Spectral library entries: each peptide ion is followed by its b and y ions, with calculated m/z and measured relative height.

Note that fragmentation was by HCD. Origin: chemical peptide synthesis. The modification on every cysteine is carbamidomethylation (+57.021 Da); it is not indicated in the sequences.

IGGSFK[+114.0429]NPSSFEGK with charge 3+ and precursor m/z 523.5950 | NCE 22
{147.113, 50} y(1)
{171.113, 160} b(2)
{204.134, 90} y(2)
{315.166, 30} b(4)
{352.690, 40} b(6)^2+
{376.185, 539} y(7)^2+
{409.711, 80} b(7)^2+
{433.206, 40} y(8)^2+
{462.235, 50} b(5)
{480.245, 90} y(4)
{501.754, 40} b(9)^2+
{554.275, 80} y(9)^2+
{567.277, 250} y(5)
{627.809, 60} y(10)^2+
{654.309, 160} y(6)
{671.325, 120} y(11)^2+
{699.836, 350} y(12)^2+
{704.373, 110} b(6)
{728.347, 999} y(13)^2+
{751.362, 679} y(7)
{818.416, 220} b(7)
{865.405, 150} y(8)

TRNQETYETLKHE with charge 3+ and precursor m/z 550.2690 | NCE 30
{148.060, 259} y(1)
{250.632, 37} b(4)^2+
{258.156, 74} b(2)
{285.119, 851} y(2)
{314.177, 222} y(5)^2+
{315.154, 296} b(5)^2+
{365.678, 370} b(6)^2+
{372.199, 74} b(3)
{378.698, 185} y(6)^2+
{413.214, 370} y(3)
{447.209, 74} b(7)^2+
{460.230, 259} y(7)^2+
{500.258, 481} b(4)
{510.753, 148} y(8)^2+
{511.731, 111} b(8)^2+
{526.298, 296} y(4)
{562.254, 74} b(9)^2+
{627.346, 888} y(5)
{629.300, 814} b(5)
{696.326, 37} y(11)^2+
{730.348, 999} b(6)
{756.389, 703} y(6)
{893.411, 407} b(7)
{919.452, 444} y(7)
{1020.500, 185} y(8)
{1022.454, 148} b(8)
{1123.501, 74} b(9)
{1364.680, 37} b(11)

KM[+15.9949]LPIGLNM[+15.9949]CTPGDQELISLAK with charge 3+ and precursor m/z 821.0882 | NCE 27
{147.113, 60} y(1)
{218.150, 60} y(2)
{276.138, 30} b(2)
{389.222, 170} b(3)
{418.266, 160} y(4)
{442.257, 50} b(8)^2+
{515.775, 180} b(9)^2+
{531.350, 50} y(5)
{585.822, 490} y(11)^2+
{599.359, 110} b(5)
{636.346, 60} y(12)^2+
{644.434, 40} y(6)
{646.314, 50} b(11)^2+
{656.380, 50} b(6)
{769.464, 140} b(7)
{773.477, 20} y(7)
{883.507, 80} b(8)
{901.535, 60} y(8)
{1016.562, 50} y(9)
{1030.542, 70} b(9)
{1073.584, 100} y(10)
{1170.636, 999} y(11)
{1190.573, 30} b(10)
{1271.684, 80} y(12)
{1291.621, 100} b(11)
{1431.715, 40} y(13)

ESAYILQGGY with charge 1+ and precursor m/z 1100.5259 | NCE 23
{182.081, 10} y(1)
{239.103, 20} y(2)
{288.119, 40} b(3)
{296.124, 20} y(3)
{424.183, 460} y(4)
{451.182, 270} b(4)
{537.267, 999} y(5)
{564.266, 679} b(5)
{650.351, 310} y(6)
{677.350, 679} b(6)
{805.409, 839} b(7)
{813.414, 210} y(7)
{862.430, 440} b(8)
{884.451, 110} y(8)
{919.452, 370} b(9)

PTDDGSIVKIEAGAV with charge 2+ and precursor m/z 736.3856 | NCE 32
{118.086, 360} y(1)
{189.123, 430} y(2)
{199.108, 759} b(2)
{246.145, 190} y(3)
{314.135, 669} b(3)
{317.182, 150} y(4)
{429.162, 999} b(4)
{446.225, 90} y(5)
{457.235, 80} b(9)^2+
{486.183, 240} b(5)
{513.777, 110} b(10)^2+
{559.309, 100} y(6)
{573.215, 519} b(6)
{578.298, 170} b(11)^2+
{613.817, 110} b(12)^2+
{642.328, 110} b(13)^2+
{677.846, 180} b(14)^2+
{686.299, 619} b(7)
{687.404, 709} y(7)
{785.368, 759} b(8)
{899.556, 150} y(9)
{913.463, 260} b(9)
{986.588, 110} y(10)
{1026.547, 220} b(10)
{1043.609, 220} y(11)
{1155.589, 280} b(11)
{1158.636, 140} y(12)
{1226.626, 120} b(12)
{1273.663, 450} y(13)
{1283.648, 90} b(13)
{1354.685, 80} b(14)
{1374.711, 280} y(14)

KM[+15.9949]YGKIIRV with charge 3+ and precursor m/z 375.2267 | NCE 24
{118.086, 40} y(1)
{250.681, 220} y(4)^2+
{274.187, 100} y(2)
{276.138, 20} b(2)
{312.662, 60} b(5)^2+
{314.729, 50} y(5)^2+
{369.204, 100} b(6)^2+
{387.271, 999} y(3)
{424.771, 140} y(7)^2+
{439.201, 20} b(3)
{496.222, 120} b(4)
{498.289, 340} y(8)^2+
{500.355, 629} y(4)
{624.317, 190} b(5)
{685.472, 40} y(6)

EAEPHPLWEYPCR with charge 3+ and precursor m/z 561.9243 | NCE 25
{175.119, 30} y(1)
{201.087, 40} b(2)
{216.605, 230} y(3)^2+
{298.136, 150} y(4)^2+
{335.150, 30} y(2)
{432.202, 999} y(3)
{455.697, 30} y(6)^2+
{560.766, 40} y(8)^2+
{564.241, 10} b(5)
{595.266, 420} y(4)
{629.295, 60} y(9)^2+
{677.822, 180} y(10)^2+
{724.308, 220} y(5)
{742.343, 60} y(11)^2+
{777.862, 40} y(12)^2+
{910.388, 40} y(6)
{1089.500, 20} b(9)
{1120.524, 60} y(8)